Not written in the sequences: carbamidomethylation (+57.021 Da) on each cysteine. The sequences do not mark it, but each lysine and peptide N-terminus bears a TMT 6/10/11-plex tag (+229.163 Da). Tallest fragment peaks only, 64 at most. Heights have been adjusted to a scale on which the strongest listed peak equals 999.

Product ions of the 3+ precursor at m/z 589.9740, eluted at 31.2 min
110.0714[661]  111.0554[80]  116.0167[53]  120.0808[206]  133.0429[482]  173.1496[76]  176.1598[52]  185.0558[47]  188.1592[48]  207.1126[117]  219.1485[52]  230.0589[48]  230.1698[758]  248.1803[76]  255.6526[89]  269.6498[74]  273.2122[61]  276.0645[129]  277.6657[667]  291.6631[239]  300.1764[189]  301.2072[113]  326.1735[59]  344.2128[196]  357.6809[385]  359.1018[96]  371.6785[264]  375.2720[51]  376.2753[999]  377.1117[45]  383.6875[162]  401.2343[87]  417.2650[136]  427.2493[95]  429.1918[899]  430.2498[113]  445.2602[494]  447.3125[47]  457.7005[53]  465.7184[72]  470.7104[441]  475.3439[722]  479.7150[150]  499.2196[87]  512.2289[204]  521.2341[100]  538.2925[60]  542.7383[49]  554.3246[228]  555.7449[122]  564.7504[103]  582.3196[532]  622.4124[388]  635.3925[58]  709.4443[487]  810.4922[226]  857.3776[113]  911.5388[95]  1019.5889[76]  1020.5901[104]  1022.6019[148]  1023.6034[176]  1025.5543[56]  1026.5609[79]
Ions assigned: y1 = 376.28; y2 = 475.34; y3 = 622.41; y4 = 709.44; y5 = 810.49; y6 = 911.54; y7 = 1026.56; b1 = 344.21; b2 = 445.26; b3 = 582.32; b3++ = 291.66; b4++ = 371.68; b5 = 857.38; b5++ = 429.19; b6++ = 479.72; b2-H2O = 427.25; b6-H2O++ = 470.71; b7-H2O++ = 521.23; b8-H2O++ = 564.75; a2 = 417.27; a3 = 554.32; int CD = 276.06; int CDT-H2O = 359.10; int CDT = 377.11; immonium H = 110.07; immonium F = 120.08; immonium C(cam) = 133.04; whole tag = 230.17
Candidates:
#1 NTHCDTTSFVK	99%
Modified residues: only the fixed ones
Theoretical neutral mass: 1766.9027 Da
From protein: Complement C3 (LOC100700974, A0A669DMD7)
Protein positions: 767-777
Precursor neutral mass: 1766.900 Da
Order taken from the database: none

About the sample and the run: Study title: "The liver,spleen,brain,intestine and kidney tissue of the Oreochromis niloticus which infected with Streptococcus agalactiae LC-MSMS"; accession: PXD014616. Source organism: Oreochromis niloticus niloticus. Experimental condition: fraction: 10. Protease used: trypsin. The spectra come from Q Exactive, and fragmentation was by HCD.